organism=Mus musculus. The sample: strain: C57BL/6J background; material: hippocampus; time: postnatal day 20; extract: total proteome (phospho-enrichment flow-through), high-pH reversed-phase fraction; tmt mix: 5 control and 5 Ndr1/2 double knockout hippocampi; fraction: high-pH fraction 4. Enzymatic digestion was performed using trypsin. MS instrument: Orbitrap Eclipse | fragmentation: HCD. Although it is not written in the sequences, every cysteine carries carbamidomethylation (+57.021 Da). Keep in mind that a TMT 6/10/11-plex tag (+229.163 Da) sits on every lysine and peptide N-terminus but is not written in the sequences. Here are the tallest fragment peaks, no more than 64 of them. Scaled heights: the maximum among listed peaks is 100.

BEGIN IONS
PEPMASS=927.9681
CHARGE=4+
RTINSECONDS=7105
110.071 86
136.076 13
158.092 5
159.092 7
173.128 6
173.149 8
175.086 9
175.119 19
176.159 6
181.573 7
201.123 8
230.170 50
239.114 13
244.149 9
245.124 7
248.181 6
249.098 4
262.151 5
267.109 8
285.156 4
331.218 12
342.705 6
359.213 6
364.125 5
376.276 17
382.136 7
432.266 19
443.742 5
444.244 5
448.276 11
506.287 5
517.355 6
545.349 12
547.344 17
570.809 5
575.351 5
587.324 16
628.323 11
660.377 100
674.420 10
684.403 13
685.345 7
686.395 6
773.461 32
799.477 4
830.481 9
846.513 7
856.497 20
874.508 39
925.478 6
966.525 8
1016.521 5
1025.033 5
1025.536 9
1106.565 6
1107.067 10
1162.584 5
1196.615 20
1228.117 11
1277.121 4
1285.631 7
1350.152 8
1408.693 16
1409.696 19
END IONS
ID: TTIDLTHEDNQYSIGNLRPDTEYEVSLISR (99%)
PTMs: only the fixed ones; Mass error: -1.3 ppm; Intensity explained: 75%
Explained peaks: 110.071 is imm(H); 136.076 is imm(Y); 158.092 is y1-17; 173.128 is int(SI-28); 175.119 is y1; 201.123 is int(SI); 230.170 is tag ion; 239.114 is int(TH); 245.124 is y2-17; 249.098 is int(HE-18); 262.151 is y2; 267.109 is int(HE); 285.156 is int(IGN); 331.218 is b1; 364.125 is int(HED-18); 382.136 is int(HED); 432.266 is b2; 506.287 is b7^2; 517.355 is a3; 545.349 is b3; 570.809 is b8^2; 575.351 is y5; 628.323 is b9^2; 660.377 is b4; 674.420 is y6; 685.345 is b10^2; 773.461 is b5; 846.513 is a6; 856.497 is b6-18; 874.508 is b6; 966.525 is y8; 1016.521 is y18-17^2; 1025.033 is y18^2; 1025.536 is y18^2 M+1; 1106.565 is y19^2; 1107.067 is y19^2 M+1; 1196.615 is y10; 1408.693 is y12; 1409.696 is y12 M+1